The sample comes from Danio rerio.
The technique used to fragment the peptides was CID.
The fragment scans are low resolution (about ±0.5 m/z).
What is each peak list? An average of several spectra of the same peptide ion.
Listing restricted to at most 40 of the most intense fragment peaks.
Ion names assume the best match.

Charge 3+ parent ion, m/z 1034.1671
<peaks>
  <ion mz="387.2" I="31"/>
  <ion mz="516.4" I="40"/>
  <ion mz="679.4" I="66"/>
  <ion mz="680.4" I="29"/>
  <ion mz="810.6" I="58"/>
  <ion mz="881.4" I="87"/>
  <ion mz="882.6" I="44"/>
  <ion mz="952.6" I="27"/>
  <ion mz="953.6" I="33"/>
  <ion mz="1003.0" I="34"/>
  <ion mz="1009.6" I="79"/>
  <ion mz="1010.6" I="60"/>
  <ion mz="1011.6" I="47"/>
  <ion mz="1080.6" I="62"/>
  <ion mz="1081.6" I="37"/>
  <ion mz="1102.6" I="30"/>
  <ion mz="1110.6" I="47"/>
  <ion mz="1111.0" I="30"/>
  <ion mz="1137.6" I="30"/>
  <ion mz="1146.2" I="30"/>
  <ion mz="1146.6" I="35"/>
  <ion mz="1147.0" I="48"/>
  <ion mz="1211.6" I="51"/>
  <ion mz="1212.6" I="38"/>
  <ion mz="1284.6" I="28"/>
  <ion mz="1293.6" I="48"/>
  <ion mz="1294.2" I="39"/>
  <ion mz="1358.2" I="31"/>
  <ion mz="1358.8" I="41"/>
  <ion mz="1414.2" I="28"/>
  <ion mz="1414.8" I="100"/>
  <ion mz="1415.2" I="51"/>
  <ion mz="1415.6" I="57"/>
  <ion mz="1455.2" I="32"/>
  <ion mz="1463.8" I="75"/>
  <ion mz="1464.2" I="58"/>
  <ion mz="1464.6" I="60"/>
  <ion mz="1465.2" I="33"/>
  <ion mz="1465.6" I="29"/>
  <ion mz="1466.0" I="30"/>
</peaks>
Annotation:
| m/z | ion |
|---|---|
| 387.2 | y3 |
| 516.4 | y4 |
| 679.4 | y5 |
| 680.4 | y5 M+1 |
| 810.6 | y6 |
| 881.4 | y7 |
| 882.6 | y7 M+1 |
| 952.6 | y8 |
| 1009.6 | y9 |
| 1010.6 | y9 M+1 |
| 1080.6 | y10 |
| 1081.6 | y10 M+1 |
| 1110.6 | b23^2+ |
| 1146.2 | b24^2+ |
| 1211.6 | y11 |
| 1212.6 | y11 M+1 |
| 1414.2 | b28^2+ |
| 1463.8 | b29^2+ |
Best match: ESQFGYVHGVSGPVVTASSMAGAAMYELVR
Posterior probability: 0.90
Alternative assignments: -
Modifications: none
Elemental formula: C136H210N36O43S2
Monoisotopic mass: 3099.4794 Da
Explained intensity: 49%
Cleavages seen: 11 of 29